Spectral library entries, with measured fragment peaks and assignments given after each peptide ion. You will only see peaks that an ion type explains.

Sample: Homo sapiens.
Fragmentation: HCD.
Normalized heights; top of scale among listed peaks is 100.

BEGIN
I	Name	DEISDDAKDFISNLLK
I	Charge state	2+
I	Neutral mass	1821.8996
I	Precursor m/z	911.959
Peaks
- Peak: 129.103, Intensity: 35 "y1-H2O+"
- Peak: 130.086, Intensity: 8 "y1-NH3+"
- Peak: 147.113, Intensity: 38 "y1+"
- Peak: 201.123, Intensity: 11 "int(IS)"
- Peak: 217.081, Intensity: 31 "a2+"
- Peak: 245.077, Intensity: 100 "b2+"
- Peak: 260.197, Intensity: 35 "y2+"
- Peak: 358.160, Intensity: 26 "b3+"
- Peak: 373.283, Intensity: 8 "y3+"
- Peak: 427.183, Intensity: 6 "b4-H2O+"
- Peak: 445.190, Intensity: 9 "b4+"
- Peak: 463.217, Intensity: 8 "int(DFIS)"
- Peak: 574.354, Intensity: 31 "y5+"
- Peak: 659.793, Intensity: 8 "b12-H2O++"
- Peak: 675.245, Intensity: 6 "b6+"
- Peak: 687.439, Intensity: 8 "y6+"
- Peak: 733.379, Intensity: 43 "y13++"
- Peak: 746.281, Intensity: 7 "b7+"
- Peak: 789.923, Intensity: 39 "y14++"
- Peak: 834.503, Intensity: 23 "y7+"
- Peak: 854.444, Intensity: 10 "y15++"
- Peak: 902.941, Intensity: 20 "precursor-H2O++"
- Peak: 949.541, Intensity: 33 "y8+"
- Peak: 989.405, Intensity: 11 "b9+"
- Peak: 1077.623, Intensity: 28 "y9+"
- Peak: 1136.475, Intensity: 11 "b10+"
- Peak: 1148.666, Intensity: 19 "y10+"
- Peak: 1263.690, Intensity: 28 "y11+"
- Peak: 1318.572, Intensity: 7 "b12-H2O+"
- Peak: 1378.710, Intensity: 23 "y12+"
- Peak: 1450.638, Intensity: 20 "b13+"
- Peak: 1465.762, Intensity: 52 "y13+"
- Peak: 1563.715, Intensity: 12 "b14+"
- Peak: 1564.722, Intensity: 19 "b14+ isotope"
END
Est. probability: 0.99

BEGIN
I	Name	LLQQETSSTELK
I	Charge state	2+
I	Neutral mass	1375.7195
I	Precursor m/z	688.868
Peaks
- Peak: 199.181, Intensity: 58 "a2+"
- Peak: 227.175, Intensity: 24 "b2+"
- Peak: 242.150, Intensity: 16 "int(LQ)"
- Peak: 243.134, Intensity: 8 "int(EL)"
- Peak: 257.124, Intensity: 17 "int(QQ)"
- Peak: 260.197, Intensity: 31 "y2+"
- Peak: 355.233, Intensity: 17 "b3+"
- Peak: 389.239, Intensity: 6 "y3+"
- Peak: 490.286, Intensity: 9 "y4+"
- Peak: 566.777, Intensity: 100 "y10-H2O++"
- Peak: 575.785, Intensity: 7 "y10++"
- Peak: 577.318, Intensity: 25 "y5+"
- Peak: 623.811, Intensity: 6 "y11-NH3++"
- Peak: 664.352, Intensity: 30 "y6+"
- Peak: 765.395, Intensity: 61 "y7+"
- Peak: 894.441, Intensity: 62 "y8+"
- Peak: 1004.490, Intensity: 9 "y9-H2O+"
- Peak: 1005.464, Intensity: 48 "y9-NH3+"
- Peak: 1022.498, Intensity: 80 "y9+"
- Peak: 1133.532, Intensity: 30 "y10-NH3+"
- Peak: 1150.550, Intensity: 41 "y10+"
END
Est. probability: 0.99

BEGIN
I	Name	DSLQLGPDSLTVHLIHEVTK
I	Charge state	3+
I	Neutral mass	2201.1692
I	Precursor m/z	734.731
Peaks
- Peak: 173.129, Intensity: 9 "int(SL-CO)"
- Peak: 183.113, Intensity: 6 "int(SL-H2O)"
- Peak: 197.129, Intensity: 7 "int(LT-H2O)"
- Peak: 201.123, Intensity: 14 "int(SL)"
- Peak: 203.066, Intensity: 13 "b2+"
- Peak: 213.087, Intensity: 10 "int(PD)"
- Peak: 215.139, Intensity: 13 "int(LT)"
- Peak: 229.118, Intensity: 6 "int(EV)"
- Peak: 242.150, Intensity: 28 "int(LQ)"
- Peak: 248.160, Intensity: 14 "y2+"
- Peak: 270.108, Intensity: 8 "int(GPD)"
- Peak: 298.140, Intensity: 39 "b3-H2O+"
- Peak: 316.153, Intensity: 15 "b3+"
- Peak: 357.141, Intensity: 17 "int(GPDS)"
- Peak: 444.211, Intensity: 14 "b4+"
- Peak: 476.272, Intensity: 9 "y4+"
- Peak: 557.295, Intensity: 8 "b5+"
- Peak: 613.330, Intensity: 18 "y5+"
- Peak: 614.324, Intensity: 9 "b6+"
- Peak: 688.901, Intensity: 16 "y12++"
- Peak: 726.419, Intensity: 14 "y6+"
- Peak: 794.937, Intensity: 33 "y14++"
- Peak: 814.943, Intensity: 8 "y15-NH3++"
- Peak: 823.450, Intensity: 100 "y15++"
- Peak: 839.497, Intensity: 9 "y7+"
- Peak: 879.989, Intensity: 47 "y16++"
- Peak: 935.508, Intensity: 16 "y17-NH3++"
- Peak: 976.556, Intensity: 33 "y8+"
- Peak: 1075.631, Intensity: 13 "y9+"
- Peak: 1176.668, Intensity: 25 "y10+"
- Peak: 1289.765, Intensity: 7 "y11+"
END
Est. probability: 0.99

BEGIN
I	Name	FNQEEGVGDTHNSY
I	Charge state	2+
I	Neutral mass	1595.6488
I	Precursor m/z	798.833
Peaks
- Peak: 230.114, Intensity: 5 "int(QE-CO)"
- Peak: 239.114, Intensity: 6 "int(TH)"
- Peak: 243.108, Intensity: 9 "int(NQ)"
- Peak: 245.093, Intensity: 10 "b2-NH3+"
- Peak: 258.108, Intensity: 25 "int(QE)"
- Peak: 262.118, Intensity: 46 "b2+"
- Peak: 372.151, Intensity: 7 "int(NQE)"
- Peak: 373.152, Intensity: 25 "b3-NH3+"
- Peak: 387.151, Intensity: 9 "int(QEE)"
- Peak: 390.176, Intensity: 39 "b3+"
- Peak: 411.163, Intensity: 8 "int(GDTH)"
- Peak: 501.191, Intensity: 8 "int(NQEE)"
- Peak: 502.196, Intensity: 11 "b4-NH3+"
- Peak: 519.221, Intensity: 20 "b4+"
- Peak: 520.218, Intensity: 27 "y4+"
- Peak: 621.260, Intensity: 55 "y5+"
- Peak: 659.269, Intensity: 11 "y12-H2O++"
- Peak: 668.280, Intensity: 9 "y12++"
- Peak: 736.287, Intensity: 9 "y6+"
- Peak: 775.302, Intensity: 8 "y7-H2O+"
- Peak: 776.288, Intensity: 24 "y7-NH3+"
- Peak: 793.312, Intensity: 100 "y7+"
- Peak: 892.374, Intensity: 11 "y8+"
- Peak: 931.380, Intensity: 10 "y9-H2O+"
- Peak: 949.398, Intensity: 69 "y9+"
- Peak: 1060.433, Intensity: 20 "b10-NH3+"
- Peak: 1078.443, Intensity: 49 "y10+"
- Peak: 1189.480, Intensity: 12 "y11-H2O+"
- Peak: 1207.479, Intensity: 57 "y11+"
- Peak: 1318.520, Intensity: 27 "y12-NH3+"
- Peak: 1335.539, Intensity: 10 "y12+"
END
Est. probability: 0.99

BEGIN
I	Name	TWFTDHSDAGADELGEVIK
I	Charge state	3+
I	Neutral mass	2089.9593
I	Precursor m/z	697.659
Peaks
- Peak: 110.071, Intensity: 11 "H immonium"
- Peak: 120.080, Intensity: 36 "F immonium"
- Peak: 129.066, Intensity: 29 "int(AG)"
- Peak: 129.102, Intensity: 11 "y1-H2O+"
- Peak: 130.086, Intensity: 8 "y1-NH3+"
- Peak: 147.112, Intensity: 15 "y1+"
- Peak: 159.091, Intensity: 13 "W immonium"
- Peak: 187.070, Intensity: 9 "int(DA)"
- Peak: 245.076, Intensity: 7 "int(DE)"
- Peak: 253.092, Intensity: 4 "int(DH)"
- Peak: 260.138, Intensity: 100 "a2+"
- Peak: 260.195, Intensity: 16 "y2+"
- Peak: 286.139, Intensity: 11 "int(GEV)"
- Peak: 288.133, Intensity: 70 "b2+"
- Peak: 300.154, Intensity: 12 "int(ELG)"
- Peak: 359.263, Intensity: 11 "y3+"
- Peak: 399.221, Intensity: 12 "int(LGEV)"
- Peak: 501.207, Intensity: 8 "int(FTDH)"
- Peak: 545.327, Intensity: 43 "y5+"
- Peak: 658.410, Intensity: 30 "y6+"
- Peak: 720.848, Intensity: 14 "y14++"
- Peak: 769.448, Intensity: 4 "y7-H2O+"
- Peak: 778.361, Intensity: 9 "y15++"
- Peak: 787.450, Intensity: 13 "y7+"
- Peak: 819.877, Intensity: 4 "y16-H2O++"
- Peak: 828.880, Intensity: 17 "y16++"
- Peak: 893.414, Intensity: 22 "y17-H2O++"
- Peak: 902.421, Intensity: 90 "y17++"
- Peak: 973.521, Intensity: 8 "y9+"
- Peak: 1030.536, Intensity: 14 "y10+"
- Peak: 1101.574, Intensity: 11 "y11+"
- Peak: 1216.597, Intensity: 8 "y12+"
- Peak: 1303.636, Intensity: 12 "y13+"
END
Est. probability: 0.99